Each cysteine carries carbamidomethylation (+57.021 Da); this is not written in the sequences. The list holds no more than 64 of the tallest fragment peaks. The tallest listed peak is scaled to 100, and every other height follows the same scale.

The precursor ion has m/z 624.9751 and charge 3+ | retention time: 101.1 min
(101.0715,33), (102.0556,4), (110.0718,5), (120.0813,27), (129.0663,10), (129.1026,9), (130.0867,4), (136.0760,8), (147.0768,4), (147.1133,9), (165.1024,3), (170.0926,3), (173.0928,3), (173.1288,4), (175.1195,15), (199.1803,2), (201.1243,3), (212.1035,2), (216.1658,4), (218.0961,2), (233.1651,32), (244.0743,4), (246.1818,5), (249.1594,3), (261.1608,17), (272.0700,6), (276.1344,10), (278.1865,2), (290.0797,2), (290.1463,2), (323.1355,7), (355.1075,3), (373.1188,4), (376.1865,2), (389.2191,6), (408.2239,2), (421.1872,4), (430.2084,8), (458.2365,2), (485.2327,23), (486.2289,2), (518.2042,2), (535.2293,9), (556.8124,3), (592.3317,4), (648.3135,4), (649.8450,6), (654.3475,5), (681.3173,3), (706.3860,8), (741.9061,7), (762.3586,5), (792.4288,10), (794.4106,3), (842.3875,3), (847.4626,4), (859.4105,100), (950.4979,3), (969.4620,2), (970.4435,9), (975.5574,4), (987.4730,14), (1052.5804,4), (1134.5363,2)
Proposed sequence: ECTALDAHKELEMVVK
Est. probability: 90%
Close rivals: none in contention
Precursor mass error: -4.6 ppm; Matched intensity: 19%; Bonds covered: 11 of 15; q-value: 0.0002; Taxon: Homo sapiens; Order taken from the database: E1-C2, E10-M13
Peak assignments:
(101.0715,33) = unknown, (102.0556,4) = a1, (110.0718,5) = Imm-H, (120.0813,27) = unknown, (129.0663,10) = unknown, (129.1026,9) = y1-H2O, (130.0867,4) = y1-NH3, (136.0760,8) = unknown, (147.0768,4) = unknown, (147.1133,9) = y1, (165.1024,3) = unknown, (170.0926,3) = unknown, (173.0928,3) = unknown, (173.1288,4) = y3(2+), (175.1195,15) = unknown, (199.1803,2) = unknown, (201.1243,3) = unknown, (212.1035,2) = unknown, (216.1658,4) = unknown, (218.0961,2) = unknown, (233.1651,32) = unknown, (244.0743,4) = unknown, (246.1818,5) = y2, (249.1594,3) = unknown, (261.1608,17) = unknown, (272.0700,6) = b2-H2O, (276.1344,10) = unknown, (278.1865,2) = unknown, (290.0797,2) = b2, (290.1463,2) = unknown, (323.1355,7) = unknown, (355.1075,3) = unknown, (373.1188,4) = b3-H2O, (376.1865,2) = unknown, (389.2191,6) = unknown, (408.2239,2) = unknown, (421.1872,4) = unknown, (430.2084,8) = unknown, (458.2365,2) = unknown, (485.2327,23) = unknown, (486.2289,2) = unknown, (518.2042,2) = unknown, (535.2293,9) = unknown, (556.8124,3) = y9(2+), (592.3317,4) = y10(2+), (648.3135,4) = unknown, (649.8450,6) = y11(2+), (654.3475,5) = unknown, (681.3173,3) = unknown, (706.3860,8) = y12(2+), (741.9061,7) = y13(2+), (762.3586,5) = unknown, (792.4288,10) = y14(2+), (794.4106,3) = unknown, (842.3875,3) = unknown, (847.4626,4) = y7, (859.4105,100) = unknown, (950.4979,3) = unknown, (969.4620,2) = unknown, (970.4435,9) = unknown, (975.5574,4) = y8, (987.4730,14) = unknown, (1052.5804,4) = unknown, (1134.5363,2) = unknown
Likely co-fragmented peptide: LFQPNLNMDR, 2+, precursor 624.32. Ions: 175.1195 (y1), 261.1608 (b2), 290.1463 (y2), 389.2191 (b3), 421.1872 (y3), 535.2293 (y4), 648.3135 (y5), 762.3586 (y6), 859.4105 (y7), 987.4730 (y8), 1134.5363 (y9)

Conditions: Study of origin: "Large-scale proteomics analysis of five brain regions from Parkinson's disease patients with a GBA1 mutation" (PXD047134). Material from Homo sapiens was analysed. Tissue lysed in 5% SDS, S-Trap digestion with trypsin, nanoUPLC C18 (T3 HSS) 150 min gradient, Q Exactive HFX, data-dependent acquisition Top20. Sample details: material: brain tissue; clinical group: idiopathic Parkinson's disease. Protease for the digest: trypsin. Precursor fragmentation: HCD.